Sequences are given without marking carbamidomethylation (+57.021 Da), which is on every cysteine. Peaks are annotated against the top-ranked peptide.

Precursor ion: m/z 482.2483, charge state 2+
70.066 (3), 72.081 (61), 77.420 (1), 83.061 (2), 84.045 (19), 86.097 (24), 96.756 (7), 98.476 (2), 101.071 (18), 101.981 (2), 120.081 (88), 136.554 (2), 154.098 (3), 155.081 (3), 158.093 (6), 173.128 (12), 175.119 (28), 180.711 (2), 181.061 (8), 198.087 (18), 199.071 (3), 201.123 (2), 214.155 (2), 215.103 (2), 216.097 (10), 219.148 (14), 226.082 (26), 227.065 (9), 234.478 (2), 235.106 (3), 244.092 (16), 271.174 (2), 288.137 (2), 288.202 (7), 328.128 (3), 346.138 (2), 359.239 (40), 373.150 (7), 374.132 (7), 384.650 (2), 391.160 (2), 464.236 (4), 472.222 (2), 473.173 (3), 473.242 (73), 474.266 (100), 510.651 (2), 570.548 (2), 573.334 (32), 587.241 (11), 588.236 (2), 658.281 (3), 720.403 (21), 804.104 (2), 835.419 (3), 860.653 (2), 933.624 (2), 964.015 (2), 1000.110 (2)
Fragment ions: y1 175.119; y2 288.202; y3 359.239; y4 474.266; y5 573.334; y6 720.403; b2 244.092; b3 391.160; y1-NH3 158.093; y2-NH3 271.174; b2-H2O 226.082; b2-NH3 227.065; b3-H2O 373.150; b3-NH3 374.132; b4-H2O 472.222; b5-H2O 587.241; b6-H2O 658.281; a1 101.071; a2 216.097; precursor-H2O++ 473.242; int VD 215.103; imm V 72.081; imm Q-NH3 84.045; imm L/I 86.097; imm F 120.081
Peptide call: QDFVDALR
Estimated confidence: 99%
Chemical formula: C42H66N12O14
Calculated monoisotopic mass: 962.4821 Da
Explained intensity: 83%
Bond coverage: 6 of 7
Source protein: Metallo-beta-lactamase domain-containing protein (TRIADDRAFT_37642, B3RTI2)
Measured neutral mass: 962.482 Da

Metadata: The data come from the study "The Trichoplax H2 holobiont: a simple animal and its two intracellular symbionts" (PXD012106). The sample was sourced from Trichoplax sp. H2. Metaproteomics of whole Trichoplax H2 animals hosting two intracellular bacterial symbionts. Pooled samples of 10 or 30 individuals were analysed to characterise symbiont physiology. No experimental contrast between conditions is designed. Conditions of this sample: material: whole animals. Protease: trypsin. Instrument: Q Exactive (fragmentation by HCD).